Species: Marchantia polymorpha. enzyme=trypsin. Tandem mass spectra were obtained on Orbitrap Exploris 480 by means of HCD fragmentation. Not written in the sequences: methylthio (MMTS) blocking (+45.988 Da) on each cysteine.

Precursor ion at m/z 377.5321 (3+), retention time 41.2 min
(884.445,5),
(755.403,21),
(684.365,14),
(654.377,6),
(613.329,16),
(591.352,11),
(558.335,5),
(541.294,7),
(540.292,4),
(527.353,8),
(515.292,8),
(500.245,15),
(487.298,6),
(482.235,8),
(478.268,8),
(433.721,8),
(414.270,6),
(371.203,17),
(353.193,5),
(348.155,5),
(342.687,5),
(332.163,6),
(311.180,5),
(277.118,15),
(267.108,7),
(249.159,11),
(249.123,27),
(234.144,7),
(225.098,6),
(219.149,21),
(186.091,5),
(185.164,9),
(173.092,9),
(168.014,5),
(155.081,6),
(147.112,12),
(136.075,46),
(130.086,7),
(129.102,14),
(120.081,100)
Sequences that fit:
  VFEAALEHSK, probability 0.99
Modified residues: none
Chemical formula: C51H79N13O16
Calculated monoisotopic mass: 1129.5768 Da
Precursor error: -2.0 ppm
Matched intensity: 66%
Cleavages seen: 8 of 9
Source protein: Clp R domain-containing protein (AXG93_3988s1100, A0A176VLV1)
Residues: 219-228
Taxon: Marchantia polymorpha
Observed mass: 1129.574 Da
Residues the ladder does not order: V1-F2
Annotated peaks:
* 147.11 = y1
* 234.14 = y2
* 371.20 = y3
* 500.25 = y4
* 613.33 = y5
* 684.37 = y6
* 342.69 = y6^2
* 755.40 = y7
* 884.45 = y8
* 129.10 = y1-18
* 130.09 = y1-17
* 353.19 = y3-18
* 482.24 = y4-18
* 433.72 = y8-18^2
* 219.15 = a2
* 225.10 = int HS
* 249.12 = int FE-28
* 267.11 = int EH
* 277.12 = int FE
* 348.16 = int FEA
* 120.08 = F immonium